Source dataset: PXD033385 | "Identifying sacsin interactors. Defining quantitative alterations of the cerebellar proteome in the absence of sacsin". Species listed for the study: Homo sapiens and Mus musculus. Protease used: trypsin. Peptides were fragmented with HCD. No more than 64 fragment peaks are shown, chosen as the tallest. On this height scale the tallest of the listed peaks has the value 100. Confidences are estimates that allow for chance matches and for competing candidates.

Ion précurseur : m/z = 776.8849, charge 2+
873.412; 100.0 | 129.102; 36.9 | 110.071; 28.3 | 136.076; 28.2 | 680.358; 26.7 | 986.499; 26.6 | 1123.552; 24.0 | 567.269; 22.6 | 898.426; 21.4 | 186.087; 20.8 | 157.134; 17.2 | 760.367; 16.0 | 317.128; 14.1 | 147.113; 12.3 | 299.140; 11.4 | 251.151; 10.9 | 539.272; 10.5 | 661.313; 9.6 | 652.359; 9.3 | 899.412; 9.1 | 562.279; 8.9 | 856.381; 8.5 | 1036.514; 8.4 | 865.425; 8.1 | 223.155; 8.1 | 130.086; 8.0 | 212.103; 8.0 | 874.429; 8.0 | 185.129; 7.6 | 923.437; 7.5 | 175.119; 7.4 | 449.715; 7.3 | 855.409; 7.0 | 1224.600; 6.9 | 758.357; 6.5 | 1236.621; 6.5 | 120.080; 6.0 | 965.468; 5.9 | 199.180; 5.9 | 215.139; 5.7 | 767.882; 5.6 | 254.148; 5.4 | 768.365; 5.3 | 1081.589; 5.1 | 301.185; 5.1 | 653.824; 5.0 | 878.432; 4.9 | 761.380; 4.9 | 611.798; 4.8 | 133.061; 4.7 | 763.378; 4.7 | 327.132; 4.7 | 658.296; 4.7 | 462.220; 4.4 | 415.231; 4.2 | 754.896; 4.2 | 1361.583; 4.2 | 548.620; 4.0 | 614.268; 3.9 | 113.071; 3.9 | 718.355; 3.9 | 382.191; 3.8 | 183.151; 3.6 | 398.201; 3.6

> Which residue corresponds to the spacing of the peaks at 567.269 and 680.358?
Between the peaks lies a gap of 113.089, matching leucine or isoleucine (L/I), for which the residue mass is 113.084.

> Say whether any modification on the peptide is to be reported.
Nope.

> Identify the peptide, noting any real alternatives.
GQMLHIPTMENGPK
Match confidence: almost certain, 99%

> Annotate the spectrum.
110.071 imm(H), 129.102 y1-H2O, 130.086 y1-NH3, 147.113 y1, 186.087 b2, 223.155 int(LH-CO), 251.151 int(LH), 301.185 y3, 317.128 b3, 382.191 int(MLH), 398.201 y4-NH3, 415.231 y4, 539.272 a5, 562.279 y10++, 567.269 b5, 652.359 a6, 658.296 y6-NH3, 680.358 b6, 758.357 y7-H2O, 760.367 b7-NH3, 767.882 precursor-H2O++, 768.365 precursor-NH3++, 855.409 y8-H2O, 856.381 y8-NH3, 873.412 y8, 986.499 y9, 1123.552 y10, 1236.621 y11

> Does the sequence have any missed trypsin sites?
Missed sites: 0.

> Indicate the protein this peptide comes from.
Branched-chain-amino-acid aminotransferase, cytosolic (Bcat1, P24288, Mus musculus), residues 347 to 360.

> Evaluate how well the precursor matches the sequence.
Using the theoretical m/z of 776.8842, one obtains an error of +1.0 ppm.

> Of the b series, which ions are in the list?
b2, b3, b5 and b6.